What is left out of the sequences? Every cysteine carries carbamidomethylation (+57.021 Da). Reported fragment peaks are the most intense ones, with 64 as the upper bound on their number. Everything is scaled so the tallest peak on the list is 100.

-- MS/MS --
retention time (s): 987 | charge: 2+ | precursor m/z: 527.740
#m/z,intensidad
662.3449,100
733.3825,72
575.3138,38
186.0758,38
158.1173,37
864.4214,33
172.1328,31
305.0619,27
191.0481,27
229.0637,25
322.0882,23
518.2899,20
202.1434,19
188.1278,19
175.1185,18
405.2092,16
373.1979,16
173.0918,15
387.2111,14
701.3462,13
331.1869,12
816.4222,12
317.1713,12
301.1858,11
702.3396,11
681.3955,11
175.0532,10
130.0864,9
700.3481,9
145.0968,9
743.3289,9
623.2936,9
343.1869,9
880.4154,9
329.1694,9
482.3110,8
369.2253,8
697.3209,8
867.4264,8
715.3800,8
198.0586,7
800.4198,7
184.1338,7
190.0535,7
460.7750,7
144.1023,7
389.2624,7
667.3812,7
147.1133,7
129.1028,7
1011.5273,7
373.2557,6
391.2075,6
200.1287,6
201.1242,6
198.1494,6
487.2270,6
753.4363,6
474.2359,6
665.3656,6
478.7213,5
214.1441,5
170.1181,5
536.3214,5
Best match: (carb)-M(ox)MASGLTER
Match confidence: likely, 65%
Not ruled out: (carb)-MM(ox)ASGLTER (unlikely, 25%)
Localization is not certain.
Protein: ATP-binding cassette sub-family F member 2 (ABCF2, Q9UG63)
Location: 366-374
Protein's organism: Homo sapiens
Ions assigned (best match): {"y(1)": 175.12, "y(3)": 405.21, "y(4)": 518.29, "y(5)": 575.31, "y(6)": 662.34, "y(7)": 733.38, "y(8)": 864.42, "b(1)": 191.05, "b(2)": 322.09}

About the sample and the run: The analysed material came from Homo sapiens. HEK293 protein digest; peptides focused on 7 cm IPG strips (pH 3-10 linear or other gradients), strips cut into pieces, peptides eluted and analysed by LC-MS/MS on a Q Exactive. Experimental condition: run type: fraction series; strain: HEK293; material: cells; fraction: 04. The digest was prepared with trypsin. Peptides were fragmented with HCD.